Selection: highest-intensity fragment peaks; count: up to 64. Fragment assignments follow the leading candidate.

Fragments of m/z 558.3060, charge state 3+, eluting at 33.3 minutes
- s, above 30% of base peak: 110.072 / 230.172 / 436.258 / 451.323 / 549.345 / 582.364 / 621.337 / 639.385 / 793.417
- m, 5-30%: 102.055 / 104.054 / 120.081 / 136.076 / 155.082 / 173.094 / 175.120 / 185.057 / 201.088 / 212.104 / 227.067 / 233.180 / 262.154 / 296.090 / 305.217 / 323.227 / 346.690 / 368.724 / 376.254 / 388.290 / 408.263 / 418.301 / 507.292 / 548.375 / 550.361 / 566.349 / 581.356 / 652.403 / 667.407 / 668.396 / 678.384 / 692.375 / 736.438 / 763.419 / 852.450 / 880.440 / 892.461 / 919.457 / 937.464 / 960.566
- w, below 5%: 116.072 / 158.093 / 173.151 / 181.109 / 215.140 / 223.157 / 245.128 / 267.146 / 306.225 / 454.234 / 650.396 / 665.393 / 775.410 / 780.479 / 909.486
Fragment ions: 451.32 = y1+; 582.36 = y2+; 639.39 = y3+; 736.44 = y4+; 368.72 = y4++; 436.26 = b1+; 549.35 = b2+; 678.38 = b3+; 793.42 = b4+; 880.44 = b5+; 937.46 = b6+; 775.41 = b4-H2O+; 919.46 = b6-H2O+; 408.26 = a1+; 650.40 = a3+; 852.45 = a5+; 155.08 = int. GP; 212.10 = int. GPG; 102.06 = immonium E; 104.05 = immonium M; 305.22 = cleaved tag
Possible peptides:
1. (tmtpro)-MIEDSGPGMK(tmtpro) | confident
Modified residues: a TMTpro tag on the N-terminus and a TMTpro tag on K10; Calculated mass: 1671.8821 Da; Precursor error: +8.4 ppm; Explained intensity: 54%; Backbone bonds with an ion: 9 of 9; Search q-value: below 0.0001; Protein's organism: Mus musculus; Residues the ladder does not order: none

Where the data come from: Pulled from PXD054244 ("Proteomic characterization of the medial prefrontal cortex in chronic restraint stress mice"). The sample originates from Mus musculus. Recorded for this sample: material: medial prefrontal cortex. Peptides were generated by digestion with trypsin. Mass spectrometer used: Orbitrap Fusion Lumos.